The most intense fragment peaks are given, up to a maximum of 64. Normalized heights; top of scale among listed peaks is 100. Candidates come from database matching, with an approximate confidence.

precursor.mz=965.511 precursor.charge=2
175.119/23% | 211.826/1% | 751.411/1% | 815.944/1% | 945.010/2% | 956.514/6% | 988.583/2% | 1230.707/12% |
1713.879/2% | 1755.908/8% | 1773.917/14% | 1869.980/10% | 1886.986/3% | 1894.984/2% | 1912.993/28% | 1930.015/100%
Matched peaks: 175.119 (y1), 751.411 (y13^2), 815.944 (y14^2), 956.514 (prec-H2O^2), 988.583 (y8), 1230.707 (y10), 1755.908 (b16), 1930.015 (prec)
Top candidate: VAEEGVDLEYGARPLRR
Chance of being right: 90%
Runners-up: none
Calculated monoisotopic mass: 1929.0068 Da | Matched intensity: 71% | Bond coverage: 5 of 16 | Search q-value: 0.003 | Protein match: Negative regulator of genetic competence ClpC/MecB (clpC, P37571) | Location: 751-767 | Species: Bacillus subtilis | Observed mass: 1929.007 Da | Order taken from the database: V1-E3, G5-D7, L8-E9, Y10-R16

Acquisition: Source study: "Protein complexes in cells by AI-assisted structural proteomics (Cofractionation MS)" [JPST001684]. Species: Bacillus subtilis subsp. subtilis str. 168. Experimental condition: strain: 168. Proteins were digested with trypsin. Acquisition was done on Q Exactive.